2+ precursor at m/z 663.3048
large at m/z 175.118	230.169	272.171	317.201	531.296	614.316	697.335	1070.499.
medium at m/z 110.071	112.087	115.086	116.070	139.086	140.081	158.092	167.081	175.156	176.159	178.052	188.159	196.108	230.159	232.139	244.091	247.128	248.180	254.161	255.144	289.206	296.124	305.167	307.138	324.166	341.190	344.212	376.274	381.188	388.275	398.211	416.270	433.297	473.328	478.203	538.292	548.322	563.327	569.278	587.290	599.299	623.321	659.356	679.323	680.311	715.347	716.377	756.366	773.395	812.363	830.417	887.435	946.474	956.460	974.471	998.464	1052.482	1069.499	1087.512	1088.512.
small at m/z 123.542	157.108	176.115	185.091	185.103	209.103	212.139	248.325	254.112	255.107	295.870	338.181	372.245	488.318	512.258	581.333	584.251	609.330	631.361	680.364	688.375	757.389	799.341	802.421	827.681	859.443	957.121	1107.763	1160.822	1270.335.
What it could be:
- [TMT6plex]-SVDQGGGGS[Phospho]PR	confident
PTMs: a TMT 6/10/11-plex tag on the N-terminus and phosphorylation on S9 | Monoisotopic mass: 1324.5975 Da | Explained intensity: 58% | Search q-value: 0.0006 | Observed mass: 1324.595 Da
Matched peaks: immonium R-NH3 112.087 | y1-H2O 157.108 | y1-NH3 158.092 | y1 175.118 | tag ion 230.169 | internal DQ 244.091 | y2-H2O 254.161 | y2-NH3 255.144 | y2 272.171 | a1 289.206 | b1 317.201 | y3-H3PO4 341.190 | a2 388.275 | y4-H3PO4 398.211 | b2 416.270 | y6-H3PO4 512.258 | b3 531.296 | y7-H3PO4 569.278 | precursor-H3PO4++ 614.316 | a4 631.361 | b4 659.356 | y8-H3PO4 697.335 | b5 716.377 | b6-NH3 756.366 | b6 773.395 | a7 802.421 | y9-H3PO4 812.363 | b7 830.417 | a8 859.443 | b8 887.435 | b9-H3PO4 956.460

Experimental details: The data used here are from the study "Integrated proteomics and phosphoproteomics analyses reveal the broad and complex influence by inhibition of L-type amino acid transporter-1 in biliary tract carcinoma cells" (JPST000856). The origin of the sample is Homo sapiens. Conditions of this sample: strain: KKU-213; material: biliary tract cancer cells; extract: whole proteome. The proteins were cleaved with trypsin. The experiment used Q Exactive as its mass spectrometer.